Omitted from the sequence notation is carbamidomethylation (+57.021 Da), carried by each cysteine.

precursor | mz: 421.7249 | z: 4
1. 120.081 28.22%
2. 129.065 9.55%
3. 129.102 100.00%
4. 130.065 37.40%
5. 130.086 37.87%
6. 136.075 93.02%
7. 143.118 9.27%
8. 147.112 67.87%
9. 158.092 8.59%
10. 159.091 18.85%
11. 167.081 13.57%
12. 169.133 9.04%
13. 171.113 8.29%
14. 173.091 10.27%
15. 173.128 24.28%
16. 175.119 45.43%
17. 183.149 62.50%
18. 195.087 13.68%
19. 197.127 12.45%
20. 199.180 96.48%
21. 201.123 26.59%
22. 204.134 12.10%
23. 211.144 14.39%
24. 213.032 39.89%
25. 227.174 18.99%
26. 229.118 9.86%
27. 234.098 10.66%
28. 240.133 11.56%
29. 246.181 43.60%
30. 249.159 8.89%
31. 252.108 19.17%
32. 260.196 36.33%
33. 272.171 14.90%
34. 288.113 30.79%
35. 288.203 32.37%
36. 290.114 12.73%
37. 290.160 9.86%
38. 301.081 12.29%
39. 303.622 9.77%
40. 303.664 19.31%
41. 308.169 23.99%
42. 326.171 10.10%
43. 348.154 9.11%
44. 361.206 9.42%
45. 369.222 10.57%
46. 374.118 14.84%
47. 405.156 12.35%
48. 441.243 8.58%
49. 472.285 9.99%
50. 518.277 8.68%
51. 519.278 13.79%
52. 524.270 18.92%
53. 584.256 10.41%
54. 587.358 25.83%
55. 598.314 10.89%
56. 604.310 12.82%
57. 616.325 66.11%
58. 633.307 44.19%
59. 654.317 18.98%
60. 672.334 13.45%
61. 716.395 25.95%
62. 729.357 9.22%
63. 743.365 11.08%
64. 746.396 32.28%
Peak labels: 120.08 -> b2-18(2+), 136.08 -> imm. Y, 158.09 -> y1-17, 175.12 -> y1, 240.13 -> b2-17, 252.11 -> int GGH, 288.20 -> y2, 348.15 -> int PSY, 441.24 -> b4, 587.36 -> y5, 604.31 -> b5, 716.40 -> y6
What it could be: {"KQPSYIGGHEGLELR": 0.90}
Precursor mass error: -2.1 ppm | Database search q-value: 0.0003 | From protein: Chromodomain-helicase-DNA-binding protein 1 (CHD1, O14646) | Protein positions: 468-482 | Organism: Homo sapiens

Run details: Species in the dataset: Caenorhabditis elegans and Homo sapiens. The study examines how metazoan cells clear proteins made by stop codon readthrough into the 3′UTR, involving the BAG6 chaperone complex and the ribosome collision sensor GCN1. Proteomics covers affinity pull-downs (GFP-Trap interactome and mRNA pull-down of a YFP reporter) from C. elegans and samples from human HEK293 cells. Cleaved with trypsin. Fragment spectra were generated by HCD and measured on Q Exactive HF.